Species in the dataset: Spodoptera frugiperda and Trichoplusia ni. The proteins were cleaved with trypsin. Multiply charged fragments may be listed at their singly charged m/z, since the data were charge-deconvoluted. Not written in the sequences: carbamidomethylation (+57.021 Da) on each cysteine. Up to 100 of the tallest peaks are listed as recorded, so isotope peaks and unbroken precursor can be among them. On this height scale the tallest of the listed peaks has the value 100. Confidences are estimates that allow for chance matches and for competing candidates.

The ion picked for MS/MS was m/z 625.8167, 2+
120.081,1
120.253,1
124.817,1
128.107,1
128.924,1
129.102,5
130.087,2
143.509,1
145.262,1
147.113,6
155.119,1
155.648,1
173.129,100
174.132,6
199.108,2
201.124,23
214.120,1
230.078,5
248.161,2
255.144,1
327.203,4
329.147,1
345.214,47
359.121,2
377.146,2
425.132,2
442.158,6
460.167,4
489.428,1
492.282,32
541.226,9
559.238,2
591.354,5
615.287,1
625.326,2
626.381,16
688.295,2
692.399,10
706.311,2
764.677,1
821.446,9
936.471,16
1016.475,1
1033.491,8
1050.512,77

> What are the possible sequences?
TVNDETVFPTK - 0.99

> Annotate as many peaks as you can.
mz,ion
120.081,Imm-F
129.102,y1-H2O
130.087,y1-NH3
147.113,y1
173.129,a2
174.132,a2+i
199.108,PT internal
201.124,b2
214.120,VN internal
230.078,ND internal
248.161,y2
327.203,y3-H2O
329.147,VND internal
345.214,y3
359.121,NDE internal
460.167,NDET internal
492.282,y4
541.226,b5-H2O
559.238,b5
591.354,y5
692.399,y6
821.446,y7
936.471,y8
1033.491,y9-NH3
1050.512,y9

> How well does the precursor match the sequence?
The mass error is -0.1 ppm, as the calculated m/z is 625.8168.

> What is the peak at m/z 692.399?
m/z 692.399 is labelled y6, which refers to the last 6 residues (TVFPTK), charge 1+.